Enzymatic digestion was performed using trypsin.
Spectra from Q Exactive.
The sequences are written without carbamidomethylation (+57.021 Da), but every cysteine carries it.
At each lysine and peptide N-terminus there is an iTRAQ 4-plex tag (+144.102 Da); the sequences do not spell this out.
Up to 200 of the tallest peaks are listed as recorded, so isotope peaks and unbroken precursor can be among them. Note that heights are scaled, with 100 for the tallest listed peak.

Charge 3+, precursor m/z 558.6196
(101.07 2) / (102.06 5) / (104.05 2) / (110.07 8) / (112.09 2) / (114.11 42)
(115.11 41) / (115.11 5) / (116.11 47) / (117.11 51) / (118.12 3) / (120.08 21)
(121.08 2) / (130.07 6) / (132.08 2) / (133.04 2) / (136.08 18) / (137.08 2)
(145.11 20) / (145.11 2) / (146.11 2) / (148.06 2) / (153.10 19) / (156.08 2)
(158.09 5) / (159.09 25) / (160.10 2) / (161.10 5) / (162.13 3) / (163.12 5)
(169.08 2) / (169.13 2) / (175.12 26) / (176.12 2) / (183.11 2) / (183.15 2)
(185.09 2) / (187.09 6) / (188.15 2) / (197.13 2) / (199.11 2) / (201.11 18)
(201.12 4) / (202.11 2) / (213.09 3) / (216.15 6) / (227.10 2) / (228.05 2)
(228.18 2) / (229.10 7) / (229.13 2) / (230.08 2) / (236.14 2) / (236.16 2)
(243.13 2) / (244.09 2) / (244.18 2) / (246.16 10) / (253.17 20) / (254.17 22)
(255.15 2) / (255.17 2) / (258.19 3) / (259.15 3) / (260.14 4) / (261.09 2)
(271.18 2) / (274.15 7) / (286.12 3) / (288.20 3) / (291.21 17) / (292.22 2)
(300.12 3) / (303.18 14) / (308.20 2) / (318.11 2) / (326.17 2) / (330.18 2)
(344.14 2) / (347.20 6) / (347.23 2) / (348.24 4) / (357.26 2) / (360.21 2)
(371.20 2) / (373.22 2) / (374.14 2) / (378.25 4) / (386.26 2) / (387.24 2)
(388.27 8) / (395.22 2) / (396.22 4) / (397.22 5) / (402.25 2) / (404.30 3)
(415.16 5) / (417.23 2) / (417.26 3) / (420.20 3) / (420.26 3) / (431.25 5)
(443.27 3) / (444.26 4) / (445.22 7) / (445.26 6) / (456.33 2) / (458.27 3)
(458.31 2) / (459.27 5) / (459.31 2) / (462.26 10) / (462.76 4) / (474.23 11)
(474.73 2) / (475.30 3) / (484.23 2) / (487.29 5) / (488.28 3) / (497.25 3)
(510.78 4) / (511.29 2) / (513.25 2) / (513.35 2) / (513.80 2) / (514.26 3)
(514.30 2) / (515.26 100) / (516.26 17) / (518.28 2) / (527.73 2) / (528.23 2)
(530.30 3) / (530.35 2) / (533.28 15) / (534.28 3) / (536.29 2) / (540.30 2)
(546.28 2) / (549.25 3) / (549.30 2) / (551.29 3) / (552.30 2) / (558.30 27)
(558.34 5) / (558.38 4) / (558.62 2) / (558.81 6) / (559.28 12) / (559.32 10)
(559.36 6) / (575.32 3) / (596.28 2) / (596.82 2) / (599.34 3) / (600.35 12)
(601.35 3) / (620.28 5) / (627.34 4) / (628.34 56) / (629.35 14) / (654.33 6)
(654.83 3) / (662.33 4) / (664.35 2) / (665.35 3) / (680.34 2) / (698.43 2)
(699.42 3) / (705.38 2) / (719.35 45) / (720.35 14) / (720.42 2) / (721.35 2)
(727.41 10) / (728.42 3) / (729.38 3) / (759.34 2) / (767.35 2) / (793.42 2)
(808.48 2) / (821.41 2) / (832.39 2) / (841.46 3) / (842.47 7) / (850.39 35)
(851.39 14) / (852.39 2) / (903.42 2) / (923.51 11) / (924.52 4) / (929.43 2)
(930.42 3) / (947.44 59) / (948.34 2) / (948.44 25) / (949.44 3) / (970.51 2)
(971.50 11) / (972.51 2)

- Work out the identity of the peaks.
  y1 +R	175.12
y2 +A	246.16
y3 +T	347.20
y4 +W	533.28
y5 +E	662.33
y6 +G	719.35
y7 +M	850.39
y8 +P	947.44
y8++	474.23
b1 +A	216.15
b2 +S	303.18
b4 +PD	515.26
b5 +L	628.34
b6 +V	727.41
y1-NH3	158.09
y2-NH3	229.13
y3-NH3	330.18
y8-H2O	929.43
y8-NH3	930.42
b4-H2O	497.25
a1	188.15
a5	600.35
a6	699.42
prec+++	558.62
internal-VP-CO	169.13
internal-SP	185.09
internal-VP	197.13
internal-PM-CO	201.11
internal-PD	213.09
internal-PM	229.10
internal-PMG	286.12
internal-SPD	300.12
internal-MGE	318.11
internal-PDL	326.17
internal-PMGE	415.16
E immonium	102.06
M immonium	104.05
R-NH3 immonium	112.09
W immonium	159.09
cleaved tag	145.11
reporter ion	114.11
reporter ion	115.11
reporter ion	115.11
reporter ion	116.11
reporter ion	117.11
reporter ion 13C	118.12
cleaved tag 13C	146.11
W immonium 13C	160.10
y1 13C	176.12
internal-PM-CO 13C	202.11
y8++ 13C	474.73
b4 13C	516.26
y4 13C	534.28
a5 13C	601.35
b5 13C	629.35
y6 13C	720.35
y6 13C2	721.35
b6 13C	728.42
y7 13C	851.39
y7 13C2	852.39
y8 13C	948.44
y8 13C2	949.44

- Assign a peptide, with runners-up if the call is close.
  * ASPDLVPMGEWTAR [99%]

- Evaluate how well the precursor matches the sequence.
  Using the theoretical m/z of 558.6194, one obtains an error of +0.3 ppm.

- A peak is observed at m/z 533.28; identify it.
  The peak at m/z 533.28 is the ion y4, which here means the last 4 residues (WTAR), charge 1+.